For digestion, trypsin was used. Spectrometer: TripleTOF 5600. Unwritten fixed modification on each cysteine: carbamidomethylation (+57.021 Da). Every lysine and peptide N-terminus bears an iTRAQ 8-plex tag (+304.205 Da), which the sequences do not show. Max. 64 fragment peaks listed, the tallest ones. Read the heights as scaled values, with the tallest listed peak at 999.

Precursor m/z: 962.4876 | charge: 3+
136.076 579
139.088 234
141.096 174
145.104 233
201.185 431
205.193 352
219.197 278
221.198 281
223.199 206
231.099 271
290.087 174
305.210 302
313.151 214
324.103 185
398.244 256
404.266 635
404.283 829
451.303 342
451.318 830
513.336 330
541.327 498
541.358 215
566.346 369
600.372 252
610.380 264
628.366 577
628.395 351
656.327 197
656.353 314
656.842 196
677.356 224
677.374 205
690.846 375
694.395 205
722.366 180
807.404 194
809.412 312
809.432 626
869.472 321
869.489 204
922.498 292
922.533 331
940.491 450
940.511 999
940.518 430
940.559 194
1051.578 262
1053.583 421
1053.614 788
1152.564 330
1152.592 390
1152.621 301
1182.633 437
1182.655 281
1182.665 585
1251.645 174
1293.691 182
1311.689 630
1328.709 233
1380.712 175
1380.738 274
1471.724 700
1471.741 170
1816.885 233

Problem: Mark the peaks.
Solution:
ion	m/z
y1	451.318
y2	566.346
y3	694.395
y4	809.432
y5	922.498
y7	1152.592
b1	404.283
b3	628.366
b6	869.472
b7	940.518
b8	1053.614
b9	1182.633
b10	1311.689
b10(2+)	656.353
b11	1471.724
y3-NH3	677.374
b10-H2O	1293.691
b14-H2O	1816.885
a2	513.336
a3	600.372
int. TE	231.099
int. PSGA	313.151
int. CY	324.103
immonium Y	136.076

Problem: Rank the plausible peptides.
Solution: VHSPSGALEECYVTEIDQDK
Reliability: 0.99